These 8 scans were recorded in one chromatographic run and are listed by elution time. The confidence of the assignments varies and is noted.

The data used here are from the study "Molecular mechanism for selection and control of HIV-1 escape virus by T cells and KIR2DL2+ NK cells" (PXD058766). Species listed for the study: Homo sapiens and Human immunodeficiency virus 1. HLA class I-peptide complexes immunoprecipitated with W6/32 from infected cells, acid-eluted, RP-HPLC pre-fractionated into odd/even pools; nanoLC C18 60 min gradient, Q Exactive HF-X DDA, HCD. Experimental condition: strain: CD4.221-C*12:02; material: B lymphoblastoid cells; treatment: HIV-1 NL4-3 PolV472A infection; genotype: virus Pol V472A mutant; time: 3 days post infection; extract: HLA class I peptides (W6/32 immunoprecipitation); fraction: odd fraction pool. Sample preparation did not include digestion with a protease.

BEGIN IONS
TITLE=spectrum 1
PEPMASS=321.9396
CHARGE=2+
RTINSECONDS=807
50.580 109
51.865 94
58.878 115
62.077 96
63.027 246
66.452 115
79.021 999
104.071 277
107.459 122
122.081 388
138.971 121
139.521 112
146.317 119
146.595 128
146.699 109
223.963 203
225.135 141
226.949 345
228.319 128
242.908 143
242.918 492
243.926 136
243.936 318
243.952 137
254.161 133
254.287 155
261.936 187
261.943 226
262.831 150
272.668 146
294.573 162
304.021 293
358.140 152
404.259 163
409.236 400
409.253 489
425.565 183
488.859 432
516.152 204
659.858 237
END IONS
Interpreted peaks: -
Proposed peptides: unidentified
Neutral mass: 641.865 Da

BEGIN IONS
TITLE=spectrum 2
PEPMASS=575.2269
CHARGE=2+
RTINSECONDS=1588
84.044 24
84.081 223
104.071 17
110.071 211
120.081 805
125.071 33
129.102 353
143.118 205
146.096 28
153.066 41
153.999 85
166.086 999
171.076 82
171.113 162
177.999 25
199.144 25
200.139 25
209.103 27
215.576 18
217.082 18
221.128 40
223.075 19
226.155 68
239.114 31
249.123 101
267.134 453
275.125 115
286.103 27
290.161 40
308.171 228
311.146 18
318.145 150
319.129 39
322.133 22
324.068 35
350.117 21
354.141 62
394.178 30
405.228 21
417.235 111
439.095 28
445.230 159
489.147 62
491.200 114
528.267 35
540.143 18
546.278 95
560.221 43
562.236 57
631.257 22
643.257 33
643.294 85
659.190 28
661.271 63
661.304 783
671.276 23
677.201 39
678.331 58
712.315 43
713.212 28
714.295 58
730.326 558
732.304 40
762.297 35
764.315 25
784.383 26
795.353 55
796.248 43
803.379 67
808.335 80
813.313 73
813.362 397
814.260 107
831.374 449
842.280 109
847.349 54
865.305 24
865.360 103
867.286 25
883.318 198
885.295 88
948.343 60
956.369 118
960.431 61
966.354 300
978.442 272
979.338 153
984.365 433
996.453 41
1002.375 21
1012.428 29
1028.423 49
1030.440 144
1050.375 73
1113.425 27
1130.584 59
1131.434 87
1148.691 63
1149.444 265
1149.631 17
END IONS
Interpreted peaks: -
Proposed peptides: unidentified
Neutral mass: 1148.439 Da

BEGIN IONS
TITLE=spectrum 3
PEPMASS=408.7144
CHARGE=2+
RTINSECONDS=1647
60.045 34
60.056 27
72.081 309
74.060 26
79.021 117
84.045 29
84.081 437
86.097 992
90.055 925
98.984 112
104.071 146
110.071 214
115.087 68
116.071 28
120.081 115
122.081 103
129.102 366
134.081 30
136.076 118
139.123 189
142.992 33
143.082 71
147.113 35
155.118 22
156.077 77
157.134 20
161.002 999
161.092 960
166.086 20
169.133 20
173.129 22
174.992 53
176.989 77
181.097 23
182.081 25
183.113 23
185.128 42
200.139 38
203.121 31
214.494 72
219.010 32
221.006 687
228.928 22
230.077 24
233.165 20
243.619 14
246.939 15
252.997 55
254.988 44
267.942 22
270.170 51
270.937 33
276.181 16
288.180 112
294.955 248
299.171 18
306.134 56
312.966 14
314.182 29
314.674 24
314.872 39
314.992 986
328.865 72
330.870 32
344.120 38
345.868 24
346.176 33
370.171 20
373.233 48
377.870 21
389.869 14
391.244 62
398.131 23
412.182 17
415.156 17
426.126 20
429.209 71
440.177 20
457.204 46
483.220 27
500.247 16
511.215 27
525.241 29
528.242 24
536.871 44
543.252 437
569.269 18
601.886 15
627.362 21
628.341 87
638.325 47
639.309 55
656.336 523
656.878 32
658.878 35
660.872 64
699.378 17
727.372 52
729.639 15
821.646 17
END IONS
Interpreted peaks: 84.081 = Imm-K-NH3, 86.097 = Imm-L/I, 90.055 = y1, 143.082 = y2-H2O, 161.092 = y2, 183.113 = b2-NH3, 200.139 = b2, 230.077 = internal-DGG, 243.619 = b5²⁺, 299.171 = internal-GGLA, 314.182 = b3, 344.120 = internal-NDGG, 412.182 = b4-NH3, 429.209 = b4, 525.241 = b6-H2O, 543.252 = b6, 628.341 = a7, 638.325 = b7-H2O, 639.309 = b7-NH3, 656.336 = b7, 699.378 = a8, 727.372 = b8
Proposed peptides:
  KANDGGLAA 0.98
Elemental formula: C33H57N11O13
Mass error: +0.6 ppm
Neutral mass: 815.414 Da
Stretches of unproven order: K1-A2

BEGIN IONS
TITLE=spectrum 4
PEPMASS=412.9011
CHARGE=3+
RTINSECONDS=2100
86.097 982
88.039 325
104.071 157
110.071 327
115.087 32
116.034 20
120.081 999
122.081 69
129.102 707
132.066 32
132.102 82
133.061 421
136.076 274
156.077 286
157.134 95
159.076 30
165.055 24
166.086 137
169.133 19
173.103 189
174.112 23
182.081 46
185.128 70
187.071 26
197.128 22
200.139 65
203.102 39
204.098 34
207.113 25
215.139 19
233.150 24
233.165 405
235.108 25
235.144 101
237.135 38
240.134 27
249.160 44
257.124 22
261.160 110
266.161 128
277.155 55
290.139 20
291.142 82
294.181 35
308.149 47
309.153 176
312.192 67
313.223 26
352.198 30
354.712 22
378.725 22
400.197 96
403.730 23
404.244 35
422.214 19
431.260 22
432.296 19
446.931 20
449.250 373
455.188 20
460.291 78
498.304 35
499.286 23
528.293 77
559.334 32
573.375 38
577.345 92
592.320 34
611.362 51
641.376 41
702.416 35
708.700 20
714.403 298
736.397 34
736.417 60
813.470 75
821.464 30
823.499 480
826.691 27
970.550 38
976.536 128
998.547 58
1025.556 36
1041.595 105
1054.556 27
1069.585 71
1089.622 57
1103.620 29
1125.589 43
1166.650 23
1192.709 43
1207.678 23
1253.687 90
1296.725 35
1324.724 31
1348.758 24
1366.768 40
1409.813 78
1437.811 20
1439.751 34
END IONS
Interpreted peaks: 86.097 = Imm-L/I, 110.071 = Imm-H, 120.081 = Imm-F, 136.076 = Imm-Y, 156.077 = y1, 169.133 = internal-PV-CO, 197.128 = internal-PV, 233.165 = a2, 237.135 = y2-H2O, 249.160 = internal-IY-CO, 261.160 = b2, 266.161 = internal-HK, 277.155 = internal-IY, 294.181 = internal-PPV, 352.198 = y3, 400.197 = internal-YVH, 449.250 = y4, 528.293 = internal-YVHK, 577.345 = y5, 714.403 = y6, 813.470 = y7, 976.536 = y8, 1089.622 = y9
Proposed peptides:
  FIYVHKPPVH 0.99
Elemental formula: C62H89N15O12
Mass error: -0.0 ppm
Neutral mass: 1235.681 Da
Stretches of unproven order: P8-V9

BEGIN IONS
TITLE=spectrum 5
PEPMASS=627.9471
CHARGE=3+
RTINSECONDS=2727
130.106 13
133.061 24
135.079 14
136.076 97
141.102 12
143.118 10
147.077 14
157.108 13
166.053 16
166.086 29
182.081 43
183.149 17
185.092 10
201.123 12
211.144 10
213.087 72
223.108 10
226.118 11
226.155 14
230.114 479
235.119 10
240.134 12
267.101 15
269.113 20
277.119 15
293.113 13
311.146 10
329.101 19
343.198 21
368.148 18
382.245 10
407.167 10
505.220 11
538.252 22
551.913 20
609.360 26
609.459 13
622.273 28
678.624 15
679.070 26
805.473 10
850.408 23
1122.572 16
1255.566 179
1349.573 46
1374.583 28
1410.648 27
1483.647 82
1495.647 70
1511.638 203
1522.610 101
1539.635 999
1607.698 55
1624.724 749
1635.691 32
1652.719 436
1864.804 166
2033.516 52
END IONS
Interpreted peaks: -
Proposed peptides: no reliable match
Neutral mass: 1880.819 Da

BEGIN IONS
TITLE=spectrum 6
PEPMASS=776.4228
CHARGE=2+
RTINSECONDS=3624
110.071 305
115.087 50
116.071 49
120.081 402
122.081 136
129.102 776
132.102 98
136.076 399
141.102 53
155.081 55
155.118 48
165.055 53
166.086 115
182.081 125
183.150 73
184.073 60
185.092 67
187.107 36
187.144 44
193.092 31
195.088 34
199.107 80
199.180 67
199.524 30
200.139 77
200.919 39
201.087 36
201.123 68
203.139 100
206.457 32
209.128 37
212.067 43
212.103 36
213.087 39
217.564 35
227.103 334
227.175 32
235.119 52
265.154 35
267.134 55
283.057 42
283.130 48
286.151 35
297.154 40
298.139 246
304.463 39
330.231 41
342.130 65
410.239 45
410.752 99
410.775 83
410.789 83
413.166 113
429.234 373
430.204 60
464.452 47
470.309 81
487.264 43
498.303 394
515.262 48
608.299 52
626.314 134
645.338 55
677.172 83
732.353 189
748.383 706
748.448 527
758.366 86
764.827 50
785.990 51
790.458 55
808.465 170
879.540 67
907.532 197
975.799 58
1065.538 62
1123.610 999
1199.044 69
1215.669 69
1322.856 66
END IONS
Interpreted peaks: 132.102 = y1, 203.139 = y2, 212.103 = internal-PGG, 286.151 = b2, 298.139 = internal-PEA, 342.130 = internal-DPE, 410.239 = internal-PGGVV, 413.166 = internal-DPEA, 429.234 = y4, 470.309 = a4, 498.303 = b4, 790.458 = b8-H2O, 808.465 = b8, 879.540 = a9, 907.532 = b9, 1123.610 = b11
Proposed peptides:
  ERIVPGGVVTDPEAL 0.95
Elemental formula: C68H114N18O23
Mass error: +0.4 ppm
Neutral mass: 1550.831 Da
Stretches of unproven order: E1-R2, I3-V4, P5-V8, T10-D11, P12-E13

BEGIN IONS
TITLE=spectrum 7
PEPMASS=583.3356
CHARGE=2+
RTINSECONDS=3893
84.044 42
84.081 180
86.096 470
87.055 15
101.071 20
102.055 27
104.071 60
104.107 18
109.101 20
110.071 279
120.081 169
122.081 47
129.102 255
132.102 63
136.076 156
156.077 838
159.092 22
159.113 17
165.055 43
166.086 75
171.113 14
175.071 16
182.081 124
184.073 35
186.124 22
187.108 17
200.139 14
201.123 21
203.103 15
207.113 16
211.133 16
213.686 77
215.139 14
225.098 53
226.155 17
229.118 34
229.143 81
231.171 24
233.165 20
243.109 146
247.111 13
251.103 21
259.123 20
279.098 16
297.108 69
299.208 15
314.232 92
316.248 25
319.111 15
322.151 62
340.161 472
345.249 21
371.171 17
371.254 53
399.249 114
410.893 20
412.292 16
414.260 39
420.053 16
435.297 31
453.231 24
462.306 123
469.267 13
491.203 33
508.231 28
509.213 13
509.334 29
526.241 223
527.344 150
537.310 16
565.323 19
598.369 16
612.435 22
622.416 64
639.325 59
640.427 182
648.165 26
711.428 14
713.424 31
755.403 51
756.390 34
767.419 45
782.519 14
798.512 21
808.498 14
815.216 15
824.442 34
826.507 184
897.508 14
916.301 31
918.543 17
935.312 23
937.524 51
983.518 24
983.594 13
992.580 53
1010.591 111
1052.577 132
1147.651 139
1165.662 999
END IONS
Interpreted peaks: -
Proposed peptides: none found
Neutral mass: 1164.657 Da

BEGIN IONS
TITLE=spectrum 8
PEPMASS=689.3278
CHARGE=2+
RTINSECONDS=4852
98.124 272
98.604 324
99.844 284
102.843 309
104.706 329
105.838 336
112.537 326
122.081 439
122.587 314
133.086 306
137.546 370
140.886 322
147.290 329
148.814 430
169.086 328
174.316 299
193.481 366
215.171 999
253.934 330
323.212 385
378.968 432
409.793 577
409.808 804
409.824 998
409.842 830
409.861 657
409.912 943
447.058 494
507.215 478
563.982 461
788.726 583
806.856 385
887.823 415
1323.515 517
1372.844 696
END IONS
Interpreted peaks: -
Proposed peptides: unassigned
Neutral mass: 1376.641 Da